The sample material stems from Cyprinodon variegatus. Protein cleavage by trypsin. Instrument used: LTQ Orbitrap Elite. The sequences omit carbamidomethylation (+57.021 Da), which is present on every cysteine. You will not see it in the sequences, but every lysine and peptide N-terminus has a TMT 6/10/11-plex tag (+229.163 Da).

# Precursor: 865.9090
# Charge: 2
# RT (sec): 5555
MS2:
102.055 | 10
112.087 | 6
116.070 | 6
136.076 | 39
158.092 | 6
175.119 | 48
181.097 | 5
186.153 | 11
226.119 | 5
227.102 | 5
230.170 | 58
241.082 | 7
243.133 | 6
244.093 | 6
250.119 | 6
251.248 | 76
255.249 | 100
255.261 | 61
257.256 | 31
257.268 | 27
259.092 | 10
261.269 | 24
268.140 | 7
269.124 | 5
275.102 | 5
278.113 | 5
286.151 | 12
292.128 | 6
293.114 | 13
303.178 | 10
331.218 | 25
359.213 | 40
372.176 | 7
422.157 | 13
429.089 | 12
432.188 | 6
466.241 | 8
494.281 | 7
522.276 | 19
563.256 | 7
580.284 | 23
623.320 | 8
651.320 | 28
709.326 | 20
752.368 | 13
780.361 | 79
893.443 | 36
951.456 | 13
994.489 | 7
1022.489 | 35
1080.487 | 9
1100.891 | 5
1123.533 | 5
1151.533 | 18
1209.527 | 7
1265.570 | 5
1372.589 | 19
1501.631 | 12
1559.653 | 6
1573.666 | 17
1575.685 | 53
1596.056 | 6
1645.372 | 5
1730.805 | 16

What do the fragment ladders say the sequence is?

With a charge of 2+, the precursor at m/z 865.9090 amounts to 1729.803 Da as a neutral molecule.

With water plus a proton (19.018) as the starting point, the y ladder from the C-terminus reads:
y1 175.119: +156.101 = R
y2 303.178: +128.059 = Q
y3 466.241: +163.063 = Y
y4 580.284: +114.043 = N
y5 709.326: +129.042 = E
y7 951.456: +242.130 = a gap (could be E + L/I, in either order)
y8 1080.487: +129.031 = E
What is left from the last y ion to MH+: 650.32 = an open gap

b-ion ladder, read starting at the N-terminus, from a single proton (1.007):
b1 359.213: +358.206 = E with the terminal +229.16
b2 522.276: +163.063 = Y
b3 651.320: +129.044 = E
b4 780.361: +129.041 = E
b5 893.443: +113.082 = L/I
b6 1022.489: +129.046 = E
b7 1151.533: +129.044 = E
b8 1265.570: +114.037 = N
Subtracting water and the last b ion from MH+: 447.23 = an open gap

The spectrum is assigned to EYEELEENYQR, calculated mass 1729.800 Da. Telling L from I takes more than these masses.

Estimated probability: 0.99
Fragment matches: 780.36 b4+, 230.17 cleaved tag, 175.12 y1+, 359.21 b1+, 136.08 immonium Y, 893.44 b5+, 1022.49 b6+, 651.32 b3+, 331.22 a1+, 580.28 y4+, 709.33 y5+, 522.28 b2+, 1151.53 b7+, 1730.81 precursor+, 422.16 internal-YEE, 752.37 a4+, 293.11 internal-YE, 951.46 y7+, 286.15 y2-NH3+, 259.09 internal-EE, 102.06 immonium E, 303.18 y2+, 1080.49 y8+, 466.24 y3+, 623.32 a3+, 241.08 internal-EE-H2O, 994.49 a6+, 372.18 internal-EEL, 563.26 y4-NH3+, 494.28 a2+, 158.09 y1-NH3+, 250.12 internal-NY-CO, 243.13 internal-EL, 244.09 internal-EN, 292.13 internal-YQ, 112.09 immonium R-NH3, 1265.57 b8+, 275.10 internal-YE-H2O, 1123.53 a7+, 278.11 internal-NY